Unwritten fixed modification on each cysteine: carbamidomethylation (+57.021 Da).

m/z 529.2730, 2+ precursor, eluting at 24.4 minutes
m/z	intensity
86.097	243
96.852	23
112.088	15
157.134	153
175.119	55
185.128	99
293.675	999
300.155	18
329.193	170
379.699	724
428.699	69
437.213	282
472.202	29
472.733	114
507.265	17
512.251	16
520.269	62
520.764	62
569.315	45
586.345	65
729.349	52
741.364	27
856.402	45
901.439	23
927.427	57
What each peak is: y(1) +R (175.119), y(3) +PG (329.193), y(5) +TR (586.345), y(5)^2 (293.675), y(7)^2 +GD (379.699), y(8)^2 +D (437.213), y(9)^2 +A (472.733), b(2) +LA (185.128), b(3) +D (300.155), b(5) +GD (472.202), b(7) +TR (729.349), y(5)-NH3 (569.315), y(7)-NH3 (741.364), y(8)-NH3^2 (428.699), y(9)-NH3 (927.427), a(2) (157.134), precursor-H2O^2 (520.269), precursor-NH3^2 (520.764), imm L/I (86.097), imm R-NH3 (112.088)
Proposed peptides:
- LADGDTRPGR	0.99
Formula: C42H72N16O16 | Calculated monoisotopic mass: 1056.5312 Da | Explained intensity: 96% | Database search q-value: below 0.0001 | Protein match: PvdO (pvdO, Q9I185) | Protein positions: 98-107 | Taxon: Pseudomonas aeruginosa | Precursor neutral mass: 1056.531 Da

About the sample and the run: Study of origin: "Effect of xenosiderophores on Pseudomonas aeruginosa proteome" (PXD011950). The sample under study is from Pseudomonas aeruginosa PAO1. Sample conditions: strain: PAO1; material: cell lysate; medium: iron-starvation medium. Peptides were generated by digestion with trypsin. The instrument was Q Exactive.